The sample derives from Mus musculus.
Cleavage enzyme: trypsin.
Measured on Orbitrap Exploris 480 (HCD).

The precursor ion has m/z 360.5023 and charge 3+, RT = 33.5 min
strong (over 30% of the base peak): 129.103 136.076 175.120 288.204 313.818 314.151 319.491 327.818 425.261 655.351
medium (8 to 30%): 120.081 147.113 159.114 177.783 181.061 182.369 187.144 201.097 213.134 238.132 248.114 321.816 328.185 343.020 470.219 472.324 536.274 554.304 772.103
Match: NM[+15.9949]YTEHLR [99%]
PTMs: oxidation on M2
Elemental formula: C45H70N14O15S
Share of listed intensity explained: 33%
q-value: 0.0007
Protein: Epididymis-specific alpha-mannosidase (Man2b2, O54782)
Species: Mus musculus
Precursor neutral mass: 1078.485 Da
Stretches of unproven order: N1-Y3
Peak identities: 136.076 (imm Y) | 175.120 (y1) | 213.134 (y3++) | 288.204 (y2) | 425.261 (y3) | 554.304 (y4) | 655.351 (y5)